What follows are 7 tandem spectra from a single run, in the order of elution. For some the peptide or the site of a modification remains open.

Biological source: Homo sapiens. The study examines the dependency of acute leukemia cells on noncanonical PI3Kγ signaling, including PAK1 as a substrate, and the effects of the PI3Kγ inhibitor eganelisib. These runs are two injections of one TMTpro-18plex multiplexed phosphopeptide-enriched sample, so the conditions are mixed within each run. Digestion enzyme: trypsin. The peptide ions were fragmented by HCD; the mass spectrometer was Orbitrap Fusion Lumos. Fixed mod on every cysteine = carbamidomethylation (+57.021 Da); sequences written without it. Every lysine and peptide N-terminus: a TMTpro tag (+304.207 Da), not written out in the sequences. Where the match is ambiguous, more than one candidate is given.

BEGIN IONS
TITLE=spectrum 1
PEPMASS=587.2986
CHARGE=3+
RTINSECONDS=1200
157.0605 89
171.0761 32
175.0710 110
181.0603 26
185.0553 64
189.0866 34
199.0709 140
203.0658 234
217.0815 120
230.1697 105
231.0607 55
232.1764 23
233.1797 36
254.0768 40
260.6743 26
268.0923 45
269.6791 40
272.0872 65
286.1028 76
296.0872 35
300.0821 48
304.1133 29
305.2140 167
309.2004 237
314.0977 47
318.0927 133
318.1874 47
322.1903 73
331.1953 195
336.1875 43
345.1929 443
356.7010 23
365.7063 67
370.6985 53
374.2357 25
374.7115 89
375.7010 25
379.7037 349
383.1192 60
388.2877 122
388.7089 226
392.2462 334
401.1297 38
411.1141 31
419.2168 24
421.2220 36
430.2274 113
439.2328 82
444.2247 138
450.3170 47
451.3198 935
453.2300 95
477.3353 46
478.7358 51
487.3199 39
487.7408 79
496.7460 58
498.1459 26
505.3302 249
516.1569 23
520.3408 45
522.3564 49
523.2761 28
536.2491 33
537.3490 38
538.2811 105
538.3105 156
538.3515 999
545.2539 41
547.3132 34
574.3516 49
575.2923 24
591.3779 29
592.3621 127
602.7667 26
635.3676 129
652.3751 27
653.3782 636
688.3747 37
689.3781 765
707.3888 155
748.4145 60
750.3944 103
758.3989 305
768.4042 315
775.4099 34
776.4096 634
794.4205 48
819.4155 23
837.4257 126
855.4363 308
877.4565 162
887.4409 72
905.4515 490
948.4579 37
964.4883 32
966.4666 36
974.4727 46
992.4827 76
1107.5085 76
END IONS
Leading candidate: none found

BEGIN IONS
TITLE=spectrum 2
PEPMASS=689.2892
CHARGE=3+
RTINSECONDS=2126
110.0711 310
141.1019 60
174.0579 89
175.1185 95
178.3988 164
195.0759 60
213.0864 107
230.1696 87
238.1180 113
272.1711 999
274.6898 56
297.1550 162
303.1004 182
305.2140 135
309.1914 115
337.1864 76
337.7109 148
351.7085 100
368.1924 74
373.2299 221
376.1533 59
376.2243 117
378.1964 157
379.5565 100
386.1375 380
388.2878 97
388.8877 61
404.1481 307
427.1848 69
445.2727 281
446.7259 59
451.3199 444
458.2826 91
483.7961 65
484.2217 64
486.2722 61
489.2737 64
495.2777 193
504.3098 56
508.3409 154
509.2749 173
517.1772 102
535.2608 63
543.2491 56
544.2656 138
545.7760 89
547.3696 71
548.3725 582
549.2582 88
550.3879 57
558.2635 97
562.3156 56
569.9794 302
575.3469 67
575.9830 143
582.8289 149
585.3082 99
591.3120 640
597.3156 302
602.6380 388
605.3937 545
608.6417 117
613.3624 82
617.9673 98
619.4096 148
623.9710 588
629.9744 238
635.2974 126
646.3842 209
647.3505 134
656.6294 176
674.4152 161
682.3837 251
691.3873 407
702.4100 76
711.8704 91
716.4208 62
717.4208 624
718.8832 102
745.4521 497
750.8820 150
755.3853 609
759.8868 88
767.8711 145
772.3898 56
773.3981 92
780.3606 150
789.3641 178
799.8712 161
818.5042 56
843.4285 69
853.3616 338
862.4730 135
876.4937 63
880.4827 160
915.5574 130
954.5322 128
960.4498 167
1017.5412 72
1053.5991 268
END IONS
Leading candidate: S(ph)APAS(ph)PTHPGLM(ox)S(ph)PR (strong)
Modified residues: phosphorylation on S1, phosphorylation on S5, oxidation on M12 and phosphorylation on S13
Calculated monoisotopic mass: 2064.8467 Da
Mass error: -0.4 ppm
Intensity explained: 22%
Species: Homo sapiens
Peak labels: 110.07 [imm. H], 175.12 [y1+], 272.17 [y2+], 305.21 [tag ion], 378.20 [y7-H3PO4++], 427.18 [y7++], 445.27 [b2-H3PO4+], 446.73 [y8-H3PO4++], 543.25 [b2+], 545.78 [y10-H3PO4++], 558.26 [b8-H3PO4++], 613.36 [b4-H3PO4+], 635.30 [b10-H3PO4++], 656.63 [precursor-H3PO4+++], 755.39 [y7-H3PO4+], 780.36 [b5-H3PO4+], 789.36 [y7-CH4SO+], 853.36 [y7+]

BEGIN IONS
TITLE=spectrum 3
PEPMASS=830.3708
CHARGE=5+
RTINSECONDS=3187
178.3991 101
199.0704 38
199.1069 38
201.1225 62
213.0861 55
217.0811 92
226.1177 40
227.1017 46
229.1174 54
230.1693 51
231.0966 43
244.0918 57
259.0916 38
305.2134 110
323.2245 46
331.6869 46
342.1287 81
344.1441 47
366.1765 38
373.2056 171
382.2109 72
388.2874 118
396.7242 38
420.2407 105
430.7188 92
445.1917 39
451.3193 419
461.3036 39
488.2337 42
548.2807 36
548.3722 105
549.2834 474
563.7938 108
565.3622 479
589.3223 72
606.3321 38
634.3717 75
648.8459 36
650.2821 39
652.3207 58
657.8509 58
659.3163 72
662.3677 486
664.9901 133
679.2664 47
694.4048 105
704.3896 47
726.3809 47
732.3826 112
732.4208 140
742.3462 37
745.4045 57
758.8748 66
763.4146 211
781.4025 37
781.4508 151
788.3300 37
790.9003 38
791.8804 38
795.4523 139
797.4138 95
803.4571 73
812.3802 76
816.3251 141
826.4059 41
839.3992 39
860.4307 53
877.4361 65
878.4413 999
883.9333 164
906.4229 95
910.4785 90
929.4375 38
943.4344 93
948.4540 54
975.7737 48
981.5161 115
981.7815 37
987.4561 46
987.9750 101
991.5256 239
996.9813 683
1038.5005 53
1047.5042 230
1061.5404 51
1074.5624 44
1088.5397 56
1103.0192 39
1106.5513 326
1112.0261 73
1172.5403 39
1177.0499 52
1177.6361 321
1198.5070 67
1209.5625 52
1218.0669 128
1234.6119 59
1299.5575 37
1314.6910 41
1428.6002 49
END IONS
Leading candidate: DELTDLDQS(ph)NVTEET(ph)PEGEEHHPVADTENK selected as M+1 (moderate); alternatively DELTDLDQS(ph)NVT(ph)EETPEGEEHHPVADTENK selected as M+1 (very weak)
Positional isomers that this scan does not fully resolve.
Species: Homo sapiens
Peak labels (first sequence): 199.07 [TD-H2O internal], 199.11 [PE-CO internal], 201.12 [VT internal], 213.09 [TE-H2O internal], 217.08 [TD internal], 227.10 [PE internal], 229.12 [DL internal], 231.10 [TE internal], 244.09 [DQ internal], 259.09 [EE internal], 305.21 [tag ion], 344.14 [DLD internal], 420.24 [b1+], 445.19 [TDLD internal], 451.32 [y1+], 549.28 [b2+], 565.36 [y2+], 589.32 [y8++], 634.37 [a3+], 648.85 [y9-H2O++], 657.85 [y9++], 662.37 [b3+], 664.99 [y15+++], 679.27 [PEGEEH internal], 694.40 [y3+], 726.38 [y10++], 745.40 [b4-H2O+], 763.41 [b4+], 790.90 [y11++], 795.45 [y4+], 860.43 [b5-H2O+], 878.44 [b5+], 883.93 [y13++], 910.48 [y5+], 948.45 [y14++], 981.52 [y6+], 987.98 [y15-H2O++], 991.53 [b6+], 996.98 [y15++], 1038.50 [y16-H3PO4++], 1088.54 [b7-H2O+], 1103.02 [y17-H3PO4++], 1106.55 [b7+], 1177.64 [y8+], 1218.07 [y19-H3PO4++], 1234.61 [b8+], 1314.69 [y9+]

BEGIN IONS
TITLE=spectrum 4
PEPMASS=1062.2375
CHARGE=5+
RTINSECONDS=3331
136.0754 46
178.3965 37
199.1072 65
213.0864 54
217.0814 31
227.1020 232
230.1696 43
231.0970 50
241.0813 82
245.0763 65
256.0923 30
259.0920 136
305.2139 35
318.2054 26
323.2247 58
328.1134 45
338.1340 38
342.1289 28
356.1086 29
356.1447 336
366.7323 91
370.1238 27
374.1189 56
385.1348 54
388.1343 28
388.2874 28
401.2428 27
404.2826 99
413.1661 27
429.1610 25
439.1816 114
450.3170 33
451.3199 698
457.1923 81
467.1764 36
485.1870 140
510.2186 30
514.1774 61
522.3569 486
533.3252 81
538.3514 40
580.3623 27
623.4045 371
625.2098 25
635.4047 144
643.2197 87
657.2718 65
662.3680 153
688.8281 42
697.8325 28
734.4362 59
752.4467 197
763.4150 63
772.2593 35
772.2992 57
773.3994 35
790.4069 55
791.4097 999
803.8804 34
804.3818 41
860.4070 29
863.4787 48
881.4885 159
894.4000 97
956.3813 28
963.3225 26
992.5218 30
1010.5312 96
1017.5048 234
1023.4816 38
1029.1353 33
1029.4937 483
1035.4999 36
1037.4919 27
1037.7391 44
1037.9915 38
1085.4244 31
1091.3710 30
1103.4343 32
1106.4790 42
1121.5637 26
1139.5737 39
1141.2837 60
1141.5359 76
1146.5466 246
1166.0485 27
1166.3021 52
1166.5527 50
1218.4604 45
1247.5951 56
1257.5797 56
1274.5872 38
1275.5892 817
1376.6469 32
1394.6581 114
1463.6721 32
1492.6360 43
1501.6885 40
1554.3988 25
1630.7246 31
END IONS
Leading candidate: VEEEPEEEPEETAEDTTEDTEQDEDEEMDVGT(ph)DEEEETAK selected as M+2 (strong)
Modified residues: phosphorylation on T32
Calculated monoisotopic mass: 5304.1377 Da
Intensity explained: 70%
Species: Homo sapiens
Peak labels: 199.11 [EP-CO internal], 213.09 [ET-H2O internal], 217.08 [DT internal], 227.10 [EP internal], 231.10 [ET internal], 241.08 [EE-H2O internal], 245.08 [ED internal], 259.09 [EE internal], 305.21 [tag ion], 338.13 [EEP-H2O internal], 356.11 [EDE-H2O internal], 356.14 [EEP internal], 370.12 [EEE-H2O internal], 374.12 [EDE internal], 388.13 [EEE internal], 404.28 [b1+], 451.32 [y1+], 457.19 [PEET internal], 485.19 [EEEP internal], 522.36 [y2+], 533.33 [b2+], 623.40 [y3+], 657.27 [PEETAE internal], 662.37 [b3+], 697.83 [y10-H3PO4++], 734.44 [y4-H2O+], 752.45 [y4+], 763.42 [a4+], 773.40 [b4-H2O+], 791.41 [b4+], 863.48 [y5-H2O+], 881.49 [y5+], 992.52 [y6-H2O+], 1010.53 [y6+], 1017.50 [b6+], 1121.56 [y7-H2O+], 1139.57 [y7+], 1146.55 [b7+], 1247.60 [a8+], 1257.58 [b8-H2O+], 1275.59 [b8+], 1394.66 [y10-H3PO4+], 1492.64 [y10+], 1501.69 [b10+], 1630.72 [b11+]

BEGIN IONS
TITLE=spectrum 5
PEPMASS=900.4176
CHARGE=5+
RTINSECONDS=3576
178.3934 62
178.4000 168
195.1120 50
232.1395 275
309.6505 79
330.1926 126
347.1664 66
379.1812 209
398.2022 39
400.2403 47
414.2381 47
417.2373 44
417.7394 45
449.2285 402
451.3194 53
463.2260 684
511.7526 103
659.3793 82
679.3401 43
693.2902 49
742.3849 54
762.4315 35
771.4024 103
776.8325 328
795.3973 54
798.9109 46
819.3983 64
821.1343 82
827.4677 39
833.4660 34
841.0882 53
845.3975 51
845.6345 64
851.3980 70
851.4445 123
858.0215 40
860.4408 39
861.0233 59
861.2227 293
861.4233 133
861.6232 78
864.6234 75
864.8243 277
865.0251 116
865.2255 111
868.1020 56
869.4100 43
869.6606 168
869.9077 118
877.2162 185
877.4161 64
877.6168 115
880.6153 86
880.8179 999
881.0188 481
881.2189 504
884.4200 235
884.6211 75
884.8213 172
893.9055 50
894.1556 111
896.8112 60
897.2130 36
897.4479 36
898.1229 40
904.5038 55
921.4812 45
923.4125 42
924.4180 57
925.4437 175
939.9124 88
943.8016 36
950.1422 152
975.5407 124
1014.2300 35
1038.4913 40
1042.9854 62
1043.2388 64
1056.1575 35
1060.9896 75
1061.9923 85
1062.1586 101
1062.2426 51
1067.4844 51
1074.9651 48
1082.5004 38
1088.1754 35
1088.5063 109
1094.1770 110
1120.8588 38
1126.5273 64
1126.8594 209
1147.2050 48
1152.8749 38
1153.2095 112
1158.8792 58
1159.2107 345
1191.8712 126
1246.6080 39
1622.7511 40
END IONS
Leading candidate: ERS(ph)PAPPPPAVFPAARPEPGDGLSS(ph)PAGGSYETGDRDDGR selected as M+1 (moderate); alternatively ERS(ph)PAPPPPAVFPAARPEPGDGLS(ph)SPAGGSYETGDRDDGR selected as M+1 (very weak)
Positional isomers that this scan does not fully resolve.
Species: Homo sapiens
Peak labels (first sequence): 232.14 [y2+], 309.65 [y5++], 330.19 [b3-H3PO4++], 347.17 [y3+], 379.18 [b3++], 414.24 [b5-H3PO4++], 463.23 [b5++], 511.75 [b6++], 659.38 [b3-H3PO4+], 742.38 [b11++], 776.83 [y15++], 827.47 [b5-H3PO4+], 841.09 [b21+++], 880.62 [precursor-H3PO4^5], 880.82 [precursor-H3PO4^5 iso1], 881.02 [precursor-H3PO4^5 iso2], 881.22 [precursor-H3PO4^5 iso3], 896.81 [precursor-NH3^5], 897.45 [a5+], 925.44 [b5+], 939.91 [y19-H3PO4++], 1038.49 [b27+++]

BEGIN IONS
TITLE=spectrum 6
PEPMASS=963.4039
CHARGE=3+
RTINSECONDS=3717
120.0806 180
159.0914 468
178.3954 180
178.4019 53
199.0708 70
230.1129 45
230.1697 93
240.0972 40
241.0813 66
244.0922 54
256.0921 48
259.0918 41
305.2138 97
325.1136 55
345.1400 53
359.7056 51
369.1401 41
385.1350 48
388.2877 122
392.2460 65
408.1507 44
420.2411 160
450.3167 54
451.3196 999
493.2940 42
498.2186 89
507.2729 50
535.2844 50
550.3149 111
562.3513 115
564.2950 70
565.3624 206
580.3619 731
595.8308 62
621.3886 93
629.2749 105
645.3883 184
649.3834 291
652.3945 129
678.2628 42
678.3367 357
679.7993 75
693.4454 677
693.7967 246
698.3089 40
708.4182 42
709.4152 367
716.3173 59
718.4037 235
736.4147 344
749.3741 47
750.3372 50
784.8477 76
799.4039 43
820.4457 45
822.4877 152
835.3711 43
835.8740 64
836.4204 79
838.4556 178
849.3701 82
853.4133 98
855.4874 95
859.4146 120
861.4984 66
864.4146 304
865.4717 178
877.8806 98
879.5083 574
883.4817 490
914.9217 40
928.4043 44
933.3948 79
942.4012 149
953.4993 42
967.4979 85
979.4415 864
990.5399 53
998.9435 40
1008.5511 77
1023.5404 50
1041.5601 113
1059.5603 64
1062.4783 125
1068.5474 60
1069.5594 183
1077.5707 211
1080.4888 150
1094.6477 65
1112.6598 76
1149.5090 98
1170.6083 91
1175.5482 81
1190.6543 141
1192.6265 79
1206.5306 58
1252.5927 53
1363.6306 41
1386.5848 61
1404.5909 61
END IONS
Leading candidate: DSGNWDTS(ph)GS(ph)ELS(ph)EGELEK (strong)
Modified residues: phosphorylation on S8, phosphorylation on S10 and phosphorylation on S13
Calculated monoisotopic mass: 2887.1736 Da
Mass error: +5.6 ppm
Intensity explained: 49%
Species: Homo sapiens
Peak labels: 159.09 [imm. W], 305.21 [tag ion], 392.25 [a1+], 420.24 [b1+], 451.32 [y1+], 507.27 [b2+], 562.35 [y2-H2O+], 564.30 [b3+], 580.36 [y2+], 595.83 [y8-H3PO4++], 678.34 [b4+], 693.45 [y3+], 822.49 [y4+], 836.42 [a5+], 861.50 [y5-H2O+], 864.41 [b5+], 879.51 [y5+], 979.44 [b6+], 990.54 [y6-H2O+], 1008.55 [y6+], 1062.48 [b7-H2O+], 1077.57 [y7-H3PO4+], 1080.49 [b7+], 1149.51 [b8-H3PO4+], 1175.55 [y7+], 1190.65 [y8-H3PO4+], 1206.53 [b9-H3PO4+]

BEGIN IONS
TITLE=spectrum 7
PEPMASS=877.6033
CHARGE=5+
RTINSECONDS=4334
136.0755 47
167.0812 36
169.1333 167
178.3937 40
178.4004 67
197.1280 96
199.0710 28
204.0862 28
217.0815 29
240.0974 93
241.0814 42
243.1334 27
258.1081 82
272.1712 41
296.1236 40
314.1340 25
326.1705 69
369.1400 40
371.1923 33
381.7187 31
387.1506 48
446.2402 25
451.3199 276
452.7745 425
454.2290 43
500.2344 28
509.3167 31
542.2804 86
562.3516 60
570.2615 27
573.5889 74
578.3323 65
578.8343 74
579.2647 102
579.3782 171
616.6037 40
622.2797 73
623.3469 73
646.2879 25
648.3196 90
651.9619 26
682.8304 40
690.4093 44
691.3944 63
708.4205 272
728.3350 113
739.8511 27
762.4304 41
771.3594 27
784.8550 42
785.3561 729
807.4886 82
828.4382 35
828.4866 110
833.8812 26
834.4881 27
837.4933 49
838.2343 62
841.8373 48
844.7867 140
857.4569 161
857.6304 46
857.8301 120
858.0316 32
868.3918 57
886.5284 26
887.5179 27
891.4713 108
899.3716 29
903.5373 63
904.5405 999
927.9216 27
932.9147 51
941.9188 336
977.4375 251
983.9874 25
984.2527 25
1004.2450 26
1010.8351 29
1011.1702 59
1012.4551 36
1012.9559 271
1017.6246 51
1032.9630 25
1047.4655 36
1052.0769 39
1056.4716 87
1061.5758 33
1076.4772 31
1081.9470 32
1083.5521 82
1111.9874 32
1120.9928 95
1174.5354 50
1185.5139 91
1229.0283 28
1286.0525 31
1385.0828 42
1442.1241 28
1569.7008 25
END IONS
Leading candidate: NGFPHPEPDCNPSEAASEESNS(ph)EIEQEIPVEQK selected as M+1 (strong); alternatively NGFPHPEPDCNPSEAASEES(ph)NSEIEQEIPVEQK selected as M+1 (very weak)
Positional isomers that this scan does not fully resolve.
Modified residues: phosphorylation on S22
Calculated monoisotopic mass: 4381.9819 Da
Intensity explained: 72%
Species: Homo sapiens
Peak labels (first sequence): 169.13 [PV-CO internal], 197.13 [PV internal], 199.07 [SE-H2O internal], 217.08 [SE internal], 240.10 [EQ-H2O internal], 243.13 [EI internal], 258.11 [EQ internal], 296.12 [PSE-H2O internal], 314.13 [PSE internal], 326.17 [PVE internal], 369.14 [EQE-H2O internal], 371.19 [IEQ internal], 387.15 [EQE internal], 451.32 [y1+], 452.77 [y5++], 454.23 [PVEQ internal], 500.23 [EIEQ internal], 509.32 [y6++], 542.28 [b7++], 562.35 [y2-NH3+], 579.38 [y2+], 623.35 [b3+], 648.32 [b9++], 690.41 [y3-H2O+], 691.39 [y3-NH3+], 708.42 [y3+], 728.34 [b10++], 785.36 [b11++], 807.49 [y4+], 833.88 [b12++], 857.46 [b5+], 868.39 [b13-H2O++], 886.53 [y5-H2O+], 887.52 [y5-NH3+], 904.54 [y5+], 932.91 [b14-H2O++], 941.92 [b14++], 977.44 [b15++], 1012.96 [b16++], 1017.62 [y6+], 1047.47 [b17-H2O++], 1056.47 [b17++], 1083.55 [b7+], 1111.99 [b18-H2O++], 1120.99 [b18++], 1185.51 [b19++], 1229.03 [b20++], 1286.05 [b21++], 1385.08 [b23-H3PO4++], 1569.70 [b11+]